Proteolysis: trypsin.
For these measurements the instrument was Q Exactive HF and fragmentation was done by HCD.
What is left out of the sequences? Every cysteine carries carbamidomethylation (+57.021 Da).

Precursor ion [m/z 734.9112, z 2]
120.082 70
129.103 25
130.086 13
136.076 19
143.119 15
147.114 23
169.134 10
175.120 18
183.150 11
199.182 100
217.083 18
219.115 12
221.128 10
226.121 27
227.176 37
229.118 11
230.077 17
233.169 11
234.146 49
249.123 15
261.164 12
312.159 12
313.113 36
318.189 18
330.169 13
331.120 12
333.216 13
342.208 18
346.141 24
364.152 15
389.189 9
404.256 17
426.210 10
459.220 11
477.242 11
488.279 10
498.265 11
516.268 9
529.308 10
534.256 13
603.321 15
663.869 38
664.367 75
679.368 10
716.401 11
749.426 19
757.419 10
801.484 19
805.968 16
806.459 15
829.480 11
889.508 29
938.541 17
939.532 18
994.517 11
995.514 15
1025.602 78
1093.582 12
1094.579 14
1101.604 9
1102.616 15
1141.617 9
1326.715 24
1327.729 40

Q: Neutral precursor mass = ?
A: Result 1467.808 Da; calc: (m/z − 1.00728) × 2.

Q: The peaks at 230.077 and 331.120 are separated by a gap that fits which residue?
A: That is a gap of 101.043, so it matches threonine (T) (residue mass 101.048).

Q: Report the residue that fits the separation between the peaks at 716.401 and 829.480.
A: The residue mass of leucine or isoleucine (L/I) is 113.084, which matches the gap of 113.079.

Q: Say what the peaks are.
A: 175.120 y1; 230.077 b2; 313.113 b3-H2O; 331.120 b3; 488.279 y4; 603.321 y5; 716.401 y6; 829.480 y7; 1025.602 y9

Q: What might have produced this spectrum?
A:
  NDTIPVLLDIAER (confidence 0.99)
Likely also present: ILDTFLGLPQYHGLQVAVSK, charge 3, m/z 733.75; its peaks: 147.114 y1; 227.176 b2; 234.146 y2; 333.216 y3; 801.484 y8; 938.541 y9; 1101.604 y10; 1326.715 y12